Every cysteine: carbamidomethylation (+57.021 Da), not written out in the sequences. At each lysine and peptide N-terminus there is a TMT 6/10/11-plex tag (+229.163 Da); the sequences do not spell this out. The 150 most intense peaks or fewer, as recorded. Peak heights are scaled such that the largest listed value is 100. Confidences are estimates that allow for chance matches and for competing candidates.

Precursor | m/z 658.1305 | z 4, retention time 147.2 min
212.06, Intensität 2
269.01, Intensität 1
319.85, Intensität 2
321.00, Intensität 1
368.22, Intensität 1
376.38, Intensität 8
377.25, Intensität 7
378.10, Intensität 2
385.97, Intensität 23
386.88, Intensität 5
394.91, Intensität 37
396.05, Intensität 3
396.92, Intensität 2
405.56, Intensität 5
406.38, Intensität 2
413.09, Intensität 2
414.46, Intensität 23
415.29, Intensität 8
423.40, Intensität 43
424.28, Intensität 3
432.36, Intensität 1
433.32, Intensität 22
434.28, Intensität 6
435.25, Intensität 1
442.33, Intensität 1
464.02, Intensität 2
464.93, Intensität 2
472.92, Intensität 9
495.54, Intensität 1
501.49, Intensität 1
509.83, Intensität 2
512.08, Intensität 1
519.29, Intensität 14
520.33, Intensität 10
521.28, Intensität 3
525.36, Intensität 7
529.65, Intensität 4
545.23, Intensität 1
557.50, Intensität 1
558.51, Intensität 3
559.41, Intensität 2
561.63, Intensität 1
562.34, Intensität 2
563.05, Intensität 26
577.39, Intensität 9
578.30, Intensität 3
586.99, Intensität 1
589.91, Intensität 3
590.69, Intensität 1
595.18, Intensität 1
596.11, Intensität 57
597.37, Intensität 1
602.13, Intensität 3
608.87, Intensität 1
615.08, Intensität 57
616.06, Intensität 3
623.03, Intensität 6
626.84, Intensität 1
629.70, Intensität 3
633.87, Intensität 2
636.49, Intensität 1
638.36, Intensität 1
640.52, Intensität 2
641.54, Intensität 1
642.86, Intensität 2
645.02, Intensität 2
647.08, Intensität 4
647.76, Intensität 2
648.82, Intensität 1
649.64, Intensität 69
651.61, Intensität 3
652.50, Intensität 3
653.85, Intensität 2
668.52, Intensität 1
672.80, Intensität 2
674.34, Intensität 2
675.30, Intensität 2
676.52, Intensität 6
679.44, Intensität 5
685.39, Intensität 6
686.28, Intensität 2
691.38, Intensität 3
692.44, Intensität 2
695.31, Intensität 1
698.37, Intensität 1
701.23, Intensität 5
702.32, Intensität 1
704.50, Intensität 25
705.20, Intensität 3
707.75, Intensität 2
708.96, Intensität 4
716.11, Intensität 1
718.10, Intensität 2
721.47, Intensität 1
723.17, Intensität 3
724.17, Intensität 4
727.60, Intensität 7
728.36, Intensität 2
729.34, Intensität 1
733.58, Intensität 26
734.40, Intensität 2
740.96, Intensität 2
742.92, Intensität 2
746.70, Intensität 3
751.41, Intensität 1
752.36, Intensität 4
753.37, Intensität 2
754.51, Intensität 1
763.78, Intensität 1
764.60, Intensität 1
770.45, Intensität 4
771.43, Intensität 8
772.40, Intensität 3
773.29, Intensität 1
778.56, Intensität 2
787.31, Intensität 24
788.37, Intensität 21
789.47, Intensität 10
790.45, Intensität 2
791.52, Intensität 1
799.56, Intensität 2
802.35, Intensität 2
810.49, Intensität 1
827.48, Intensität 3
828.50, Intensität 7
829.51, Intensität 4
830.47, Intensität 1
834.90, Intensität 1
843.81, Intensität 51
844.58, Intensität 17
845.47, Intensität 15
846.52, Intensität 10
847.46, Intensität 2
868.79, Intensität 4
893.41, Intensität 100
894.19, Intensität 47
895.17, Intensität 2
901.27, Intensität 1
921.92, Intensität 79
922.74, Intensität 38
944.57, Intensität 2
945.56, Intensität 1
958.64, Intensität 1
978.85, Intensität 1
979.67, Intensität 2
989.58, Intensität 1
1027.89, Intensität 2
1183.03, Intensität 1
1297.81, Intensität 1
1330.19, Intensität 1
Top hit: GLTFTLRPGEVTALVGPNGSGK [99%]
Modifications: only the fixed ones
Formula: C112[13C]8H199N29[15N]2O34
Bond coverage: 10 of 21
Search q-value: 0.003
Matched peaks: 376.38 y1; 394.91 y6(2+); 423.40 y7(2+); 433.32 y2; 434.28 y2 13C; 472.92 y8(2+); 520.33 y3; 521.28 y3 13C; 577.39 y4; 578.30 y4 13C; 615.08 y11(2+); 691.38 y5; 770.45 y6-H2O; 771.43 y6-NH3; 772.40 y6-NH3 13C; 787.31 b13(2+); 827.48 y7-H2O; 843.81 b14(2+); 845.47 y7; 846.52 y7 13C; 893.41 b15(2+); 921.92 b16(2+)

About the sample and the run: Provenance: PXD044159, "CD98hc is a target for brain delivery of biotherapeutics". Sample from Homo sapiens. Protease used: trypsin. Instrument and fragmentation method: Orbitrap Fusion, CID. Fragment m/z values are accurate only to about 0.5.